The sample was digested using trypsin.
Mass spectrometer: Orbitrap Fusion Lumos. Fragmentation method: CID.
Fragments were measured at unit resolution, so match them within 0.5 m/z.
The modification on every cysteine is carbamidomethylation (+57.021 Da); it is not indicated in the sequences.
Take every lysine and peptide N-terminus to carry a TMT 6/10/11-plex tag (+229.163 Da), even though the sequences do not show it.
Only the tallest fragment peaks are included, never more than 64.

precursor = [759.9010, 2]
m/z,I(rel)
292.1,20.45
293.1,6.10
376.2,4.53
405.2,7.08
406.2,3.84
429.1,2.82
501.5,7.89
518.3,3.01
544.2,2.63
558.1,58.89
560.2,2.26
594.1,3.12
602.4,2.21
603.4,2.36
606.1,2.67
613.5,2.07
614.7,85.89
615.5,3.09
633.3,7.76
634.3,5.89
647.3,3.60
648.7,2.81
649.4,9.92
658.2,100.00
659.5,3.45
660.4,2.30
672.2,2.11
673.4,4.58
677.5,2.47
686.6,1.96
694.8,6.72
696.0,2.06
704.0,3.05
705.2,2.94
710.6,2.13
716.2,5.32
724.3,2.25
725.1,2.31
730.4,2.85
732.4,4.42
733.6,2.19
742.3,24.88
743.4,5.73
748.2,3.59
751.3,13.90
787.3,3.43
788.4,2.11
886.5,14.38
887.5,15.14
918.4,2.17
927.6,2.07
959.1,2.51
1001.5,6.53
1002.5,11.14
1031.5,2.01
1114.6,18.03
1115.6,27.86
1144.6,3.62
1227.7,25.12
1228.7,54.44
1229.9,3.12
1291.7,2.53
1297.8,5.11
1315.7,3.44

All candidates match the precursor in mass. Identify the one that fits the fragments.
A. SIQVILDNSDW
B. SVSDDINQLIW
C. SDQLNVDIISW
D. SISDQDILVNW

Candidate C. Matched b and y ions by option: 1 for A, 2 for B, 13 for C and 2 for D.

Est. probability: 99%
Peak annotations: 292.1 is y2, 405.2 is y3, 518.3 is y4, 560.2 is b3, 633.3 is y5, 673.4 is b4, 732.4 is y6, 733.6 is y6 iso1, 787.3 is b5, 788.4 is b5 iso1, 886.5 is b6, 1001.5 is b7, 1114.6 is b8, 1227.7 is b9, 1297.8 is b10-NH3